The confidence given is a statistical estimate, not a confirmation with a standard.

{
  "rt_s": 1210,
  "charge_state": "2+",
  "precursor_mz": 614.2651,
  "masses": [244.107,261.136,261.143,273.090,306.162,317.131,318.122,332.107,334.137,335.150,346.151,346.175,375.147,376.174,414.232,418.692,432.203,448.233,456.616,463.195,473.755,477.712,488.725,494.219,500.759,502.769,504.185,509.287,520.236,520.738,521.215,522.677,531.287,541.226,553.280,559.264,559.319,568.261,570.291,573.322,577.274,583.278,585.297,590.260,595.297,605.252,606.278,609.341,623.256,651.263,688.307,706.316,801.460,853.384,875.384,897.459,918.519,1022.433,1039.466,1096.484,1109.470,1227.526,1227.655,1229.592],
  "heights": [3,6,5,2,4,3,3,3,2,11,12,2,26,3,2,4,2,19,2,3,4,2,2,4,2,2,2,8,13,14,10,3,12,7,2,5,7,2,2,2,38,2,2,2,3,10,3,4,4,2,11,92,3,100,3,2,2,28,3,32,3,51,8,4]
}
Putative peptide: MGWFEEIC(+57.02)R
Estimated probability: 99%
Mods: carbamidomethylation on C8
Calculated mass: 1226.5213 Da
Error: -4.6 ppm
Backbone bonds with an ion: 7 of 8
Neutral mass: 1226.516 Da
Residues the ladder does not order: C8-R9
Explained peaks: 335.150 is y2 | 448.233 is y3 | 577.274 is y4 | 706.316 is y5 | 853.384 is y6 | 1039.466 is y7 | 520.236 is y7^2 | 1096.484 is y8 | 375.147 is b3 | 651.263 is b5 | 318.122 is y2-17 | 559.264 is y4-18 | 688.307 is y5-18 | 1022.433 is y7-17 | 1227.526 is precursor | 244.107 is internal GW | 463.195 is internal WFE | 520.738 is y7^2 13C

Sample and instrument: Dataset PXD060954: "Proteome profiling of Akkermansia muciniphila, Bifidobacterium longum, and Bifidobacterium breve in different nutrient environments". Source species: Akkermansia muciniphila ATCC BAA-835. Enzyme used for proteolysis: trypsin. Recorded on timsTOF Pro.